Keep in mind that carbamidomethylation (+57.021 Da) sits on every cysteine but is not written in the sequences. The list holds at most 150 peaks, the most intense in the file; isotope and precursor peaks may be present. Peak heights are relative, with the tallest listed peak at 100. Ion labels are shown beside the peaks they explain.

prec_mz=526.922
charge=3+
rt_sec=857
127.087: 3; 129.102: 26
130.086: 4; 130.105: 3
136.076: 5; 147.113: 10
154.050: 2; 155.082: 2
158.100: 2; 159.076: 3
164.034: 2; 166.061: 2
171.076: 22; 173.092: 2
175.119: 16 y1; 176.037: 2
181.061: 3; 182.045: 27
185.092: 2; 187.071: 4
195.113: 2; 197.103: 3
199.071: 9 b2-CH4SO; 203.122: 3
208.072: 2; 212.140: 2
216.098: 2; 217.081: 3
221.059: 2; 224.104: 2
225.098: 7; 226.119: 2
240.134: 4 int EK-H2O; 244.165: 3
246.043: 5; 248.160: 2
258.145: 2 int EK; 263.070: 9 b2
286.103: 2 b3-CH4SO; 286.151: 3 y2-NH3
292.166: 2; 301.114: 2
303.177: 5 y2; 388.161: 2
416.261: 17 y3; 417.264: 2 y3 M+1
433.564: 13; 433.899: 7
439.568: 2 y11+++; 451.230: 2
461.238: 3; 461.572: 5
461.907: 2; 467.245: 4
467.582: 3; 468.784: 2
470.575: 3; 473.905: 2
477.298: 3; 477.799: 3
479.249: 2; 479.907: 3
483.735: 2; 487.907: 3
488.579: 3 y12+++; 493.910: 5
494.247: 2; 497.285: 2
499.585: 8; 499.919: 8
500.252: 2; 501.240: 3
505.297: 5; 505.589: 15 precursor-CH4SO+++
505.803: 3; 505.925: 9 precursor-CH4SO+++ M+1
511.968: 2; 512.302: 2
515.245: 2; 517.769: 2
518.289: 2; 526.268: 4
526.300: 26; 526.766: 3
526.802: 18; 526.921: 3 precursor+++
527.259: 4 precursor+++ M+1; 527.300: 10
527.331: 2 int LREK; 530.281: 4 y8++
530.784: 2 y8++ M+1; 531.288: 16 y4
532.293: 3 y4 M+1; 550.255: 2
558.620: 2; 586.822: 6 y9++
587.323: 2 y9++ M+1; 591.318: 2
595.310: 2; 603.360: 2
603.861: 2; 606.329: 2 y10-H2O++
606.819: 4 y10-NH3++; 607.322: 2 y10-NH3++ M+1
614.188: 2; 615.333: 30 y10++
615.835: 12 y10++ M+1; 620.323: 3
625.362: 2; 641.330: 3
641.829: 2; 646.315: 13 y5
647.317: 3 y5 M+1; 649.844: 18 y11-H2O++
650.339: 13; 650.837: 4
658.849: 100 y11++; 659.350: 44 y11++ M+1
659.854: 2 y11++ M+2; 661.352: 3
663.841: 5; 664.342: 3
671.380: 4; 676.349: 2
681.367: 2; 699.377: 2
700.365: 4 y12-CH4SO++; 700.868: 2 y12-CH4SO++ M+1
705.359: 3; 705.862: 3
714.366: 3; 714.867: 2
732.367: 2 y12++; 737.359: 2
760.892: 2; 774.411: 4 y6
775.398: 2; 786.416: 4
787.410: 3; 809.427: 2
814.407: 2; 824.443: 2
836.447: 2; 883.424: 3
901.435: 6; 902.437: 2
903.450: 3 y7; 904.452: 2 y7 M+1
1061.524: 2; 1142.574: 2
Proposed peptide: DM[+15.9949]SGLREKDDIQR (0.99)
Chemical formula: C62H107N21O25S; Share of listed intensity explained: 47%; Bonds covered: 12 of 12

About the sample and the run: The sample originates from Homo sapiens. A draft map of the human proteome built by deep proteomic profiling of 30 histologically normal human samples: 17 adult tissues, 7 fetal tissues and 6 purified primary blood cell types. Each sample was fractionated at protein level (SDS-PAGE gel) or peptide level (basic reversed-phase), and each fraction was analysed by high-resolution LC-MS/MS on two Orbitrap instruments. Method used for fragmentation: HCD.